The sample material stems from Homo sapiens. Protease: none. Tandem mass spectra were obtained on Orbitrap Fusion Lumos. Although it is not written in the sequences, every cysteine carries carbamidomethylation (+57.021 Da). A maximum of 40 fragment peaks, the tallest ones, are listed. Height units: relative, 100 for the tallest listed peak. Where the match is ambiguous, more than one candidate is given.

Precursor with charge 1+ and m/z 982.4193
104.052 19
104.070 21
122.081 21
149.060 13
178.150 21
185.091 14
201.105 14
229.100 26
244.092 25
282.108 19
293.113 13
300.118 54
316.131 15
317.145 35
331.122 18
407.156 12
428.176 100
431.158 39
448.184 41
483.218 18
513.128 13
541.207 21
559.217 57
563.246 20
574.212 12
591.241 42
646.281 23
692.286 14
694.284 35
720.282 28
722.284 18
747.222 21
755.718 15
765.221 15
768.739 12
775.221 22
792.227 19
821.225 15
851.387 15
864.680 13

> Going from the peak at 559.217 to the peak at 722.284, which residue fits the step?
The peaks are 163.067 apart, matching tyrosine (Y) with residue mass 163.063.

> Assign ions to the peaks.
[(851.387, "y7"), (229.100, "b2"), (316.131, "b3"), (431.158, "b4"), (559.217, "b5"), (722.284, "b6"), (541.207, "b5-H2O"), (201.105, "a2"), (694.284, "a6"), (282.108, "int(PSD-H2O)"), (300.118, "int(PSD)"), (331.122, "int(SDQ)"), (407.156, "int(DQY)"), (428.176, "int(PSDQ)"), (591.241, "int(PSDQY)"), (720.282, "int(PSDQYE)"), (104.052, "M immonium")]

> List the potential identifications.
MPSDQYEL
P(correct): 99%
Close rivals: none in contention

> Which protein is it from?
Nuclear pore membrane glycoprotein 210 (NUP210, Q8TEM1), residues 276 to 283.

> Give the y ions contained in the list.
y7.

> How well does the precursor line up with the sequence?
The calculated m/z equals 982.4186; accordingly, the error equals +0.7 ppm.

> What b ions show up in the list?
b2, b3, b4, b5 and b6.